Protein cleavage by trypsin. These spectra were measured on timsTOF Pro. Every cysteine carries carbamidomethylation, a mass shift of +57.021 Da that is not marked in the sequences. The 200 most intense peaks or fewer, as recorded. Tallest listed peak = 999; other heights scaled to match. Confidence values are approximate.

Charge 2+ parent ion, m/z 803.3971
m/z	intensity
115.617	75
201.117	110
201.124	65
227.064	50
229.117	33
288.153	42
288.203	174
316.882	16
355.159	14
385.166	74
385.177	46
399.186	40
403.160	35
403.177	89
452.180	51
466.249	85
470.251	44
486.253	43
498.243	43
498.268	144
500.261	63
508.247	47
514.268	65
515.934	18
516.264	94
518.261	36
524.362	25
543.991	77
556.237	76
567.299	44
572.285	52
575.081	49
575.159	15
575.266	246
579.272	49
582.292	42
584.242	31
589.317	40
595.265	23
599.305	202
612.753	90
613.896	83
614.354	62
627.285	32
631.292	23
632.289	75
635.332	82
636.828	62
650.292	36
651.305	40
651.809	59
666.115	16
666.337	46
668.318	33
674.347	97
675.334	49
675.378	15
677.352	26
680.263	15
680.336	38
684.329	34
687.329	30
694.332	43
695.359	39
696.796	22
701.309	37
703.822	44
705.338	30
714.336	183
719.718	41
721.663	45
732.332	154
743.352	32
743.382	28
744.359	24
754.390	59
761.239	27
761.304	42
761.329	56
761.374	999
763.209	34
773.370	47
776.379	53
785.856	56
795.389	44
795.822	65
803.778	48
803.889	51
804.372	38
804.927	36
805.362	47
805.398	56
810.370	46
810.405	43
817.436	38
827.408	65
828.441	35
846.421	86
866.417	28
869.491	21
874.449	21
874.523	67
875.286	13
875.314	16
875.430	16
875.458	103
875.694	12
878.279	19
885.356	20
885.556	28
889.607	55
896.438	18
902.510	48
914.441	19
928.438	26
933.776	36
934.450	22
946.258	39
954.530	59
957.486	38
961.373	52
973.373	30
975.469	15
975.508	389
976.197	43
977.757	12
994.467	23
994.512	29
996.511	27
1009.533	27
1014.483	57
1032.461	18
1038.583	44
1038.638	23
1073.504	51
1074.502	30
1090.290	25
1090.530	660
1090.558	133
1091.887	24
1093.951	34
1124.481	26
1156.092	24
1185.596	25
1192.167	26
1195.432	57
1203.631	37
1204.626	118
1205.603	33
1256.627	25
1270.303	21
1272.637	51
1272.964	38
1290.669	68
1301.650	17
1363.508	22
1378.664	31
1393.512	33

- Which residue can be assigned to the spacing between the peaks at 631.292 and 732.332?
  Measured gap 101.040 versus residue mass 101.048: a match to threonine (T).

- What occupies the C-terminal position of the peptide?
  Arginine (R).

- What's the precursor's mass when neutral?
  1604.780 Da, i.e. (m/z − 1.00728) × 2.

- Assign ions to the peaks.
  201.124  a_2
229.117  b_2
288.153  a_3
288.203  y_2
385.177  b_4-18
403.177  b_4
516.264  b_5
575.266  y_5
631.292  b_6
636.828  y_12-18(2+)
674.347  y_6
680.336  y_13-18(2+)
714.336  b_7-18
732.332  b_7
743.352  y_7-18
744.359  y_7-18 iso1
761.374  y_7
827.408  b_8-18
874.449  y_8
914.441  b_9-18
957.486  y_9-18
975.508  y_9
1073.504  y_10-17
1074.502  y_10-17 iso1
1090.530  y_10
1185.596  y_11-18
1203.631  y_11
1272.637  y_12-18
1290.669  y_12

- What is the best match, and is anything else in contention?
  DLSSIDTLSVDGDIR
Estimated confidence: almost certain, 99%

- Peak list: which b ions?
  b2, b4, b5, b6 and b7.